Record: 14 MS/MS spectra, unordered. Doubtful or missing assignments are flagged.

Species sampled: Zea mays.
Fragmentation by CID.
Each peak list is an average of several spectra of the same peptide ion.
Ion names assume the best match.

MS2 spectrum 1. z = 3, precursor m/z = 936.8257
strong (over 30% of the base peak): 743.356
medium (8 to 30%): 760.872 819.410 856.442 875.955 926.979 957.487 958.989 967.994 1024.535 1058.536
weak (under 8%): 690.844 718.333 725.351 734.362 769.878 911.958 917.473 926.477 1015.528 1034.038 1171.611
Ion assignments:
y7 743.36
b20-H2O++ 1024.54
b19-H2O++ 967.99
b16++ 819.41
y10 1058.54
y8 856.44
b15-H2O++ 760.87
b17++ 875.96
y9 957.49
b18++ M+1 926.98
b15++ 769.88
b18++ 926.48
b18-H2O++ 917.47
y11 1171.61
b13++ 690.84
b14++ 734.36
y7-H2O 725.35
Matches:
1) VSSEDSLHLVEALSAVITTLPPESASR (0.90)
Cleavages seen: 8 of 26
Order taken from the database: V1-L13, P21-R27

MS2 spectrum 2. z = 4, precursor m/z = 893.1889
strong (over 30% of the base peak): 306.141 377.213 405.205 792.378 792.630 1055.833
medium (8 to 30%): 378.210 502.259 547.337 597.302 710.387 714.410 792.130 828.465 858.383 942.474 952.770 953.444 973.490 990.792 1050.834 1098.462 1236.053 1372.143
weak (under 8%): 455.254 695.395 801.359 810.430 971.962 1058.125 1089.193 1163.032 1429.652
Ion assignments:
y28+++ 1055.83
b4 405.21
b3 306.14
a4 377.21
y8 942.47
y25+++ 952.77
y5 597.30
a4 M+1 378.21
y21++ 1236.05
b8 828.47
y6 710.39
b7 714.41
b5 502.26
b8-H2O 810.43
Matches:
1) YAAVPVINGLTDYNHPC(+57.02)QIMADALTMLEHVGR (0.90)
Cleavages seen: 9 of 31
Order taken from the database: Y1-A3, V6-I7, G9-T11, D12-L24, T25-M26, E28-R32

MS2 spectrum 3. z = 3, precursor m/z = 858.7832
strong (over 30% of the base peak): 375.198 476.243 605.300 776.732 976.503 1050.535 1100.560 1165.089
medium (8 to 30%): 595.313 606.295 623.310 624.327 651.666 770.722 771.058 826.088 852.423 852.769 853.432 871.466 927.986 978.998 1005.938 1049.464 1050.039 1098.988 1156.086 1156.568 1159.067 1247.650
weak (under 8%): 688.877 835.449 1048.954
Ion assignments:
y18++ 976.50
y20++ 1100.56
y19++ M+1 1050.54
y21+++ 776.73
b3 375.20
b4 476.24
b5-H2O 605.30
b5 623.31
y11++ 624.33
y19++ 1050.04
y21-NH3++ M+1 1156.57
y21-NH3++ 1156.09
a5 595.31
prec-H2O+++ 852.77
b5-H2O M+1 606.30
y11 1247.65
y17++ 927.99
Matches:
1) VFQTFPDAHGVKPNTETFNAIIK (0.60)

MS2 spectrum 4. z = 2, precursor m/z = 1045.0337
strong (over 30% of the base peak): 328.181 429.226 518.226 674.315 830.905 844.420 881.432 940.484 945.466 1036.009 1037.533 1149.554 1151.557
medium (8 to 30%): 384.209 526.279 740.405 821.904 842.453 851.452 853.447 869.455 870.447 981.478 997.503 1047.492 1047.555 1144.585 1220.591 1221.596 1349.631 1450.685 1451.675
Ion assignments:
y7 674.32
y5 518.23
y17++ 830.91
y9 844.42
y10 945.47
b4 429.23
y12 1149.55
b9 940.48
prec-H2O++ 1036.01
b3 328.18
y18++ 881.43
b8 869.46
b7 740.41
y13 M+1 1221.60
b5 526.28
y14 1349.63
y15 M+1 1451.68
y15 1450.69
b8 M+1 870.45
y13 1220.59
y17-H2O++ 821.90
b10 997.50
b11 1144.59
Matches:
1) VLDTPITEAGFTGIGVGAAYH (0.99)
Cleavages seen: 12 of 20
Order taken from the database: V1-D3, G13-I14, G15-V16, G17-H21

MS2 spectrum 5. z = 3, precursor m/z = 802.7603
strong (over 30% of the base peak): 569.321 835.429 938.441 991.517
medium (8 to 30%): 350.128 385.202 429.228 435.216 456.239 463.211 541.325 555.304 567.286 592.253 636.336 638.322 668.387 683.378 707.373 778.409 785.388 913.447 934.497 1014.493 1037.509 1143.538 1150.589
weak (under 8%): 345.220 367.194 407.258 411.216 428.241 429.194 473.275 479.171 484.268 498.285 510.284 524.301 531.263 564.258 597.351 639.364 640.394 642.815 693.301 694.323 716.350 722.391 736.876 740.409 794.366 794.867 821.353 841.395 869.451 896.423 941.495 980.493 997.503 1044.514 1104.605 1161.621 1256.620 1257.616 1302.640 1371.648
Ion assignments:
y8 835.43
y10 991.52
y6 707.37
y5 636.34
y7 778.41
y9 934.50
b4 429.23
y3 345.22
b6 639.36
b10 997.50
y4 473.28
b13 1302.64
b8 869.45
b7 740.41
y12 1161.62
b4-H2O 411.22
y11 1104.61
b7-H2O 722.39
Matches:
1) VLDTPITEAGFTGIGVGAAYQGLR (0.99)
Cleavages seen: 15 of 23
Order taken from the database: V1-T4, P5-I6, A9-G10, F11-T12, G22-R24

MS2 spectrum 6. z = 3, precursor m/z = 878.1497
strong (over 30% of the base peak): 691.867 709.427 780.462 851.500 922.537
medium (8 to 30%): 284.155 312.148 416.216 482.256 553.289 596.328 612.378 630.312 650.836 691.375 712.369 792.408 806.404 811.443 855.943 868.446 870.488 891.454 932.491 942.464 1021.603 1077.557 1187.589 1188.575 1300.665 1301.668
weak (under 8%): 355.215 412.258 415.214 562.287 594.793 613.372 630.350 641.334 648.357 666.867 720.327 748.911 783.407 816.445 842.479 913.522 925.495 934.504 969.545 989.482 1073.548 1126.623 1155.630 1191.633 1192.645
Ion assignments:
y7 709.43
y8 780.46
y10 922.54
y9 851.50
b12 M+1 1301.67
b8 811.44
internal-PDV 312.15
y11 1021.60
b12 1300.67
internal-PDVVAA 553.29
internal-PDVVA 482.26
b11 1187.59
y6 612.38
y7++ 355.22
y14++ 666.87
b9 925.50
b6 641.33
Matches:
1) VPTITEGINFDLPDVVAAAPPIAGVR (0.90)
Cleavages seen: 11 of 25
Order taken from the database: V1-E6, G7-I8, F10-D11, P13-V15, P21-R26

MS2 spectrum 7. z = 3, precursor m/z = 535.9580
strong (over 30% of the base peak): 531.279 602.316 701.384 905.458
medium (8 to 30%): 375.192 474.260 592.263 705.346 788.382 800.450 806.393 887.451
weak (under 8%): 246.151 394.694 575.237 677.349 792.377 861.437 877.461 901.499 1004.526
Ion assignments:
y6 602.32
y5 531.28
y7 701.38
b8 905.46
b7 806.39
b7-H2O 788.38
b6 705.35
y8 800.45
b8-H2O 887.45
y3 375.19
y4 474.26
b5 592.26
y9 901.50
a6 677.35
b9 1004.53
a8 877.46
b7-H2O++ 394.69
y2 246.15
b5-NH3 575.24
Matches:
1) YKDQGITVVAGVEAR (0.99)
Cleavages seen: 9 of 14
Order taken from the database: Y1-G5, A14-R15

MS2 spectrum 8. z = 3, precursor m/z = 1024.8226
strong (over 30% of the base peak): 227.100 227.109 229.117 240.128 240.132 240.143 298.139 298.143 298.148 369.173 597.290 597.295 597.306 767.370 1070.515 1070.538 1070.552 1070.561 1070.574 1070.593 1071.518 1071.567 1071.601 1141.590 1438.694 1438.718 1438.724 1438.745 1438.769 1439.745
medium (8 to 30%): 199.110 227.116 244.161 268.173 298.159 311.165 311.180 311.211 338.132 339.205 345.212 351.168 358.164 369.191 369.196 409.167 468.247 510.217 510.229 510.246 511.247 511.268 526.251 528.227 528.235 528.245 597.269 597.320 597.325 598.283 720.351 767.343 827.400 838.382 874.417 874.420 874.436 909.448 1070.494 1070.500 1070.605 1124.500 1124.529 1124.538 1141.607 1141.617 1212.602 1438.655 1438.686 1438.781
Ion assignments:
b6 597.29
y14 1438.72
y10 1070.54
y11 1141.59
b2 229.12
y12 1212.60
y12-NH3++ 598.28
b3 358.16
y2 244.16
b5 526.25
y11-NH3 1124.54
y3 345.21
b11 1124.50
y8 874.42
Matches:
1) VEEPAAPAETEPAAAAEPEAAPVAAEEETPK (0.90)
Cleavages seen: 12 of 30
Order taken from the database: V1-E2, P4-A5, P7-E11, P12-E17, P18-E19, P22-V23, A24-E28, P30-K31

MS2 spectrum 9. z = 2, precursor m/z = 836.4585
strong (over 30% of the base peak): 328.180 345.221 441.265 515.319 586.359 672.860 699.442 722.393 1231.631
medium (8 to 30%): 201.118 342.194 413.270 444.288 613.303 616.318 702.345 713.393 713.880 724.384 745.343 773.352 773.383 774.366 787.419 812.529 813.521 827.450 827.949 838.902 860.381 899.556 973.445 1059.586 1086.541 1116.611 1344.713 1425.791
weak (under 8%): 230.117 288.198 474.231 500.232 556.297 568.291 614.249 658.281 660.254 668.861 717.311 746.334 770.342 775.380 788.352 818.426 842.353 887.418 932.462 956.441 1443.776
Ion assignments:
y12 1231.63
y13++ 672.86
b3 328.18
y7 699.44
y6 586.36
y5 515.32
y14++ 722.39
b4 441.27
y3 345.22
y10 1059.59
y9 899.56
y12++ 616.32
y4 444.29
y11 1116.61
y8 M+1 813.52
y8 812.53
a7 745.34
y13 1344.71
prec-NH3++ 827.95
a4 413.27
a2 201.12
b8 860.38
b6 613.30
prec-H2O++ 827.45
y14-H2O 1425.79
b7 773.35
y14-H2O++ 713.39
b10 1086.54
y14-NH3++ 713.88
b9 973.45
internal-EVI 342.19
b5 556.30
b8-H2O 842.35
internal-C(+57.02)SIL 474.23
b9-NH3 956.44
a7 M+1 746.33
y14 1443.78
y2 288.20
Matches:
1) VEVIN(+0.98)GC(+57.02)SILAAVGLR (0.99)
Cleavages seen: 13 of 15
Order taken from the database: V1-E2, L15-R16

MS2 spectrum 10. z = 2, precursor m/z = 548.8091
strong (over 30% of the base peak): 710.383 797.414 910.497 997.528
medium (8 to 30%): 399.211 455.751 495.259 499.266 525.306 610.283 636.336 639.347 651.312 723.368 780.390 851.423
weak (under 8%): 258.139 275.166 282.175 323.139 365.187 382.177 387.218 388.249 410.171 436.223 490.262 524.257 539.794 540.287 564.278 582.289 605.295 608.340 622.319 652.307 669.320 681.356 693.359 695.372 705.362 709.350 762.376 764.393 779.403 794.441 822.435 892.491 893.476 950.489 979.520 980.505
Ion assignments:
y7 797.41
y9 997.53
y8 910.50
y6 710.38
y5 639.35
y9++ 499.27
y4 525.31
y7-NH3 780.39
y8++ 455.75
y7++ 399.21
internal-SANH 410.17
y9-NH3 980.51
y7-H2O 779.40
b7 709.35
y8-NH3 893.48
y3 388.25
b3-H2O 282.18
y9-H2O 979.52
y6-NH3 693.36
y9-H2O++ 490.26
prec-NH3++ 540.29
b8 822.44
y5-NH3 622.32
b9 950.49
a7 681.36
y8-H2O 892.49
internal-ANHL 436.22
prec-H2O++ 539.79
y2 275.17
internal-NHL 365.19
y2-NH3 258.14
internal-ANH 323.14
a8 794.44
b4 387.22
Matches:
1) VSLSANHLQK (0.99)
Cleavages seen: 9 of 9
Order taken from the database: none

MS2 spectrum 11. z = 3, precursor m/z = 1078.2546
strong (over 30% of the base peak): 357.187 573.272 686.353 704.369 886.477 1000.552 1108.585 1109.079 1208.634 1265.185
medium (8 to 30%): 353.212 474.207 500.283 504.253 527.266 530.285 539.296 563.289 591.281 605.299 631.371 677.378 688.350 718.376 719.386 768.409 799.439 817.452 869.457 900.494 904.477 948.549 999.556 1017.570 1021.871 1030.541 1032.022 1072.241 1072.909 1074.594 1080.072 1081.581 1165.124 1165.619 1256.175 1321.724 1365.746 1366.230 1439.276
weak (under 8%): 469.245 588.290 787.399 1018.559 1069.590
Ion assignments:
y19++ M+1 1109.08
b6-H2O 686.35
y22++ 1265.19
y19++ 1108.59
y21++ 1208.63
b3 357.19
b6 704.37
b5-H2O 573.27
b8-H2O 886.48
b8 904.48
b7 817.45
y20++ M+1 1165.62
b9-H2O 999.56
b5 591.28
b7-H2O 799.44
y18++ 1080.07
b4 504.25
y22-H2O++ 1256.18
y17++ 1030.54
b10 1074.59
prec-H2O+++ 1072.24
a5 563.29
y20++ 1165.12
y23++ 1321.72
b9 1017.57
b9 M+1 1018.56
y3 469.25
Matches:
1) VAWFSILSLGVC(+57.02)VAVSVLQLWHLQGFFR (0.90)
Cleavages seen: 10 of 27
Order taken from the database: V1-W3, C12-G25, F26-R28

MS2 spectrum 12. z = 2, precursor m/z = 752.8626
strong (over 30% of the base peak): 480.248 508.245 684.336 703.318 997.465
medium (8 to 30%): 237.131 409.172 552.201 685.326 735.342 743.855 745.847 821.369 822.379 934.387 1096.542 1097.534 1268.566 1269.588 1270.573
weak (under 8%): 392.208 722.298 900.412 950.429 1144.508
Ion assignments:
y8 997.47
b5 508.25
y5 684.34
a5 480.25
y12++ 703.32
b2 237.13
b4 409.17
prec-H2O++ 743.86
b8 821.37
y11 1268.57
y9 1096.54
y7 900.41
b11 1144.51
Matches:
1) VHGDVPSEPPEWR (0.99)
Cleavages seen: 7 of 12
Order taken from the database: G3-D4, S7-E8, P9-E11, W12-R13

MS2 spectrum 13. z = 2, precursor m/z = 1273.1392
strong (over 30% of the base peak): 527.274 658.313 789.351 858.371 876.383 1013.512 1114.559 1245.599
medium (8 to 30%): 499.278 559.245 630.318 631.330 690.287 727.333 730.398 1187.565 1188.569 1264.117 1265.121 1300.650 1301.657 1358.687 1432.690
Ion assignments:
y9 1013.51
b9 876.38
b8 789.35
b7 658.31
b6 527.27
y10 1114.56
b9-H2O 858.37
y11 1245.60
b12 M+1 1188.57
b13 M+1 1301.66
b12 1187.57
b13 1300.65
y6 730.40
y5 631.33
y4-NH3 499.28
y12 1358.69
prec-H2O++ 1264.12
a7 630.32
Matches:
1) VAGDAIMMSPTLIMTPGEVDELVR (0.90)
Cleavages seen: 10 of 23
Order taken from the database: V1-I6, P10-L12, P16-E18, D20-R24

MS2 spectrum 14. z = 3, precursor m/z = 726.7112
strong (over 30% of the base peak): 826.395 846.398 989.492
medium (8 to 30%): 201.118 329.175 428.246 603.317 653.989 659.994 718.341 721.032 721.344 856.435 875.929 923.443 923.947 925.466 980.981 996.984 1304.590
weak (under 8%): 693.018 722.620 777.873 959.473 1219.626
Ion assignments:
y16++ 989.49
y13++ 826.40
y6 846.40
y15++ 925.47
y16-NH3++ 980.98
y16+++ 659.99
y5 718.34
y14++ 875.93
b3 329.18
b2 201.12
y4 603.32
prec-NH3+++ 721.03
b4 428.25
y10 1304.59
y7 959.47
y12++ 777.87
y17+++ 693.02
b11 1219.63
Matches:
1) TVQVVPHITDEIQDWIER (0.99)
Cleavages seen: 11 of 17
Order taken from the database: H7-I8, T9-E11, W15-R18